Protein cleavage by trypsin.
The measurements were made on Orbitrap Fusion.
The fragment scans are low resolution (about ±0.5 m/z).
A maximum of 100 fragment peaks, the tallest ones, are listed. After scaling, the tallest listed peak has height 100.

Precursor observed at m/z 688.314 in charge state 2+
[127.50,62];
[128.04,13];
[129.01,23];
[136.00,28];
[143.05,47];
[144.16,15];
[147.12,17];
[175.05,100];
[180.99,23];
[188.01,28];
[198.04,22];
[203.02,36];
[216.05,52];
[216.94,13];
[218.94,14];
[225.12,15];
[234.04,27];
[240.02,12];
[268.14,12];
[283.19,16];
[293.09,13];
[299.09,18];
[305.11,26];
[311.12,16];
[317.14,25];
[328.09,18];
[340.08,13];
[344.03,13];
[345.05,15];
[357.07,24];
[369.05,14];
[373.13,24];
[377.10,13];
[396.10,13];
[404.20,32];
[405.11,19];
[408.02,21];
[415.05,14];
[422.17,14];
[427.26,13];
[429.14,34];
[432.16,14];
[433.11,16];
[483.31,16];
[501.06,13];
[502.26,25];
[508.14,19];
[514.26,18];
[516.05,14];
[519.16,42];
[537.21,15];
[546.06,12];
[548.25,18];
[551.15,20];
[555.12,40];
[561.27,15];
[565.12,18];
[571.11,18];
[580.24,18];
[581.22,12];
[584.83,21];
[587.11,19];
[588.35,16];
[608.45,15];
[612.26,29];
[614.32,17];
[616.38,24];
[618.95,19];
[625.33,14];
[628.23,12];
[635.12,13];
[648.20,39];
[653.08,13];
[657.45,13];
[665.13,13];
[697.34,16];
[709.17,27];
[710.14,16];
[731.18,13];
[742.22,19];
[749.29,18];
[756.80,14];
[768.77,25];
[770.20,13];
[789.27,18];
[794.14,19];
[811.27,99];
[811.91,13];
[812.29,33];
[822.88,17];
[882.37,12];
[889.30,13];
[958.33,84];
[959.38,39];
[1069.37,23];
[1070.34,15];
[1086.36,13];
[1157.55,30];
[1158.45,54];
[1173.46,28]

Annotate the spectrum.
129.01 y1-H2O, 136.00 Imm-Y, 147.12 y1, 175.05 a2, 203.02 b2, 216.05 y2-H2O, 234.04 y2, 305.11 y3, 404.20 y4, 519.16 y5, 537.21 a5, 565.12 b5, 648.20 y6, 811.27 y7, 958.33 y8, 959.38 y8+i, 1069.37 y9-NH3, 1070.34 y9-NH3+i, 1086.36 y9, 1173.46 y10

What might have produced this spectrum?
AMSQFYEDVASK
Conf.: 99%

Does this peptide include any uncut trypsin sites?
Zero.

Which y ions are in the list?
y1, y2, y3, y4, y5, y6, y7, y8, y9 and y10.

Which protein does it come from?
Uncharacterized protein (Tery_4593, Q10W05), residues 237 to 248.